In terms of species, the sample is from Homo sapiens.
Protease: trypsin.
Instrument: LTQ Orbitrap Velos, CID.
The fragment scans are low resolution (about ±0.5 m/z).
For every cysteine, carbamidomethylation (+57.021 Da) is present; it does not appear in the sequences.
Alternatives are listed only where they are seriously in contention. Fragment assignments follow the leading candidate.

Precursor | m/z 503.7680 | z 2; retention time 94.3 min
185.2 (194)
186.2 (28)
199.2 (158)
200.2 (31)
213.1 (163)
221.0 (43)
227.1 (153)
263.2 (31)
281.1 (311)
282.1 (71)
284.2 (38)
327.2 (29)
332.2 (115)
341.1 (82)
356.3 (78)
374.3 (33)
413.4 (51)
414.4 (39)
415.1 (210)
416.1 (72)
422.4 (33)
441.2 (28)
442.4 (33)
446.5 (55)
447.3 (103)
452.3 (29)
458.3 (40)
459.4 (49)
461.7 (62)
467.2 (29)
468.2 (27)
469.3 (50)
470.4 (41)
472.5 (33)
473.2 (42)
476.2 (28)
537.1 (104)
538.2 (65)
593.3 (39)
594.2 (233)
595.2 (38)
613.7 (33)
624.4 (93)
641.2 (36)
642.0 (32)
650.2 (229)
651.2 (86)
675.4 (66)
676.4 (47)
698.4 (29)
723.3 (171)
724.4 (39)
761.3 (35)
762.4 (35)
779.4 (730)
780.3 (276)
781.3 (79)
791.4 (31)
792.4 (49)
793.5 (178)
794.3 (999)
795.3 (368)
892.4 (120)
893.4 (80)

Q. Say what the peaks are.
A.
* 185.2 = a2+ or y1+
* 213.1 = b2+
* 284.2 = b3+
* 332.2 = y2+
* 447.3 = y3+ or y7++
* 594.2 = y4+
* 595.2 = y4+ isotope
* 675.4 = b6+
* 723.3 = y5+
* 724.4 = y5+ isotope
* 794.3 = y6+
* 795.3 = y6+ isotope

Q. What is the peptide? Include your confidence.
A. LVAEFDFR[Label:13C(6)15N(4)], 0.99

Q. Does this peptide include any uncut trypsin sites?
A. Zero missed sites.

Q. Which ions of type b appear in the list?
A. b2, b3 and b6.

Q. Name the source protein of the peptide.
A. Growth arrest-specific protein 6 (GAS6, Q14393), residues 319 to 326.

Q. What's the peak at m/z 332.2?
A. m/z 332.2: y2+, the last 2 residues (FR), charge 1+.